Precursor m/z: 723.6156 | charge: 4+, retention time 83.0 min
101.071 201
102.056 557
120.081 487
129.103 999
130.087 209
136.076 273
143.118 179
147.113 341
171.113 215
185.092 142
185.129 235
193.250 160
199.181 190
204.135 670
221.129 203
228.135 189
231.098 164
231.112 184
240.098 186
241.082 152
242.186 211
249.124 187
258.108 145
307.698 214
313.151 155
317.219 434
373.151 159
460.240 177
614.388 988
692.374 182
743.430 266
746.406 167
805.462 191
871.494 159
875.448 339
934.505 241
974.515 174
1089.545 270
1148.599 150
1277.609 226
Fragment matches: Imm-Q 101.071 | Imm-E 102.056 | Imm-F 120.081 | y1-H2O+ 129.103 | y1-NH3+ 130.087 | y1+ 147.113 | y2+ 204.135 | b2+ 242.186 | y6++ 307.698 | int. PNT 313.151 | y3+ 317.219 | y6+ 614.388 | y7+ 743.430 | y8+ 871.494
Proposed sequence: LKPNTPFAATSSM[+15.9949]GLETEEQEPSIIGK
Match confidence: 90%
PTMs: oxidation on M13
Formula: C125H203N31O45S
Intensity explained: 54%
From protein: Protein-glutamine gamma-glutamyltransferase E (TGM3, Q08188)
Position in protein: 460-486
Protein's organism: Homo sapiens
Observed mass: 2890.433 Da
Order taken from the database: L1-K2, P3-E19, P22-I24

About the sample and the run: Material from Homo sapiens was analysed. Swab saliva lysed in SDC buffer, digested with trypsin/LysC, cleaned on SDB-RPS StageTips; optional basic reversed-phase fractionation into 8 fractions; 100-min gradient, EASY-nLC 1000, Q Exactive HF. Proteins were digested with trypsin. The fragments were produced by HCD.